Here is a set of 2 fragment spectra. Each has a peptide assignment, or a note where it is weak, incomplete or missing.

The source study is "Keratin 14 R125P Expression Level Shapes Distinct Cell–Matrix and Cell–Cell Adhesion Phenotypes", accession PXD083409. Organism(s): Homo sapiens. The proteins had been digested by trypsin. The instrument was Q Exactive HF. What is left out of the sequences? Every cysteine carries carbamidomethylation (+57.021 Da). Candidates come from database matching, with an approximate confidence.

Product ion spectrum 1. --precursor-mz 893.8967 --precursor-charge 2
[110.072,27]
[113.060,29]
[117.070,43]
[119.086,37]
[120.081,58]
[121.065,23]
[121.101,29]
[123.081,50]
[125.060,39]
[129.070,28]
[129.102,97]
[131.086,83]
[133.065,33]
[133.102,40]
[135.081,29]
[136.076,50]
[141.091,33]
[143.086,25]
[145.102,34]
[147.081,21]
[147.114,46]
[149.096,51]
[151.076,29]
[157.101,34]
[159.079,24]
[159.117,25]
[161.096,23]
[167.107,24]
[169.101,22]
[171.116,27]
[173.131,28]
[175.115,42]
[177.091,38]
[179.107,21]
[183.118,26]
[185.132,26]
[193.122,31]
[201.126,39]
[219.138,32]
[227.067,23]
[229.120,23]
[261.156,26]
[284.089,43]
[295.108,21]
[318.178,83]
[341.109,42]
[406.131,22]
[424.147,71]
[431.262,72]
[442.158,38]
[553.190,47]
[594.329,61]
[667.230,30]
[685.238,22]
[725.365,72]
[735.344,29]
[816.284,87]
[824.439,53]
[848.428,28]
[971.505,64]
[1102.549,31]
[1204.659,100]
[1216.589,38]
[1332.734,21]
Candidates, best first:
- EN(-17.03)GGTENMFVMYLGNK, leaning
Neutral mass: 1785.779 Da
Peak labels: y1-H2O (129.102), b8 (816.284), y3 (318.178), y6 (725.365), y4 (431.262), b5-H2O (424.147), y8 (971.505), y5 (594.329), immonium F (120.081), y7 (824.439), immonium Y (136.076), b6-H2O (553.190), y1 (147.114), b3 (284.089), b4 (341.109), b5 (442.158), y10 (1216.589), y9 (1102.549), b7-H2O (667.230), y2 (261.156), int(GT) (159.079), b2 (227.067), b7 (685.238)

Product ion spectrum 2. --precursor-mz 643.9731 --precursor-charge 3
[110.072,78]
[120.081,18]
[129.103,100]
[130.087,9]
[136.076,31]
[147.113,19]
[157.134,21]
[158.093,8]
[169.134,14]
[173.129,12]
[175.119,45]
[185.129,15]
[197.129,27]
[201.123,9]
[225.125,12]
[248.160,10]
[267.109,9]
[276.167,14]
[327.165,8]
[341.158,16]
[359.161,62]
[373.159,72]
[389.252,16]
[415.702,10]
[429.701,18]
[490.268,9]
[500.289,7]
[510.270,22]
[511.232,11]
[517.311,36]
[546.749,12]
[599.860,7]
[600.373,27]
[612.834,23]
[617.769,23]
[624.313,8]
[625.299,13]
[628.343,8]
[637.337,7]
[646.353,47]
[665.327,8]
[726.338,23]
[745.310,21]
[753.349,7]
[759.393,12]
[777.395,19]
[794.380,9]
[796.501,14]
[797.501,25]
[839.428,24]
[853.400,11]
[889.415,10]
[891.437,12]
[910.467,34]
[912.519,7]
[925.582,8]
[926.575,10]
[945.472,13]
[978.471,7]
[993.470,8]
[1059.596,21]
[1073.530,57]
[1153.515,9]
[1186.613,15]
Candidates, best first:
- LAES(+27.99)HVESASNMEQLTR, leaning
- (+27.99)-LAESHVESASNMEQLTR, doubtful
Neutral mass: 1928.897 Da
Peak labels under the best match: immonium H (110.072), y5 (646.353), y1 (175.119), y4 (517.311), a2 (157.134), y6 (777.395), y3 (389.252), b2 (185.129), y2 (276.167), y7 (891.437), b10-H2O²⁺ (511.232), b11 (1153.515), y1-NH3 (158.093), b6 (665.327), y5-H2O (628.343), y4-NH3 (500.289), y8 (978.471)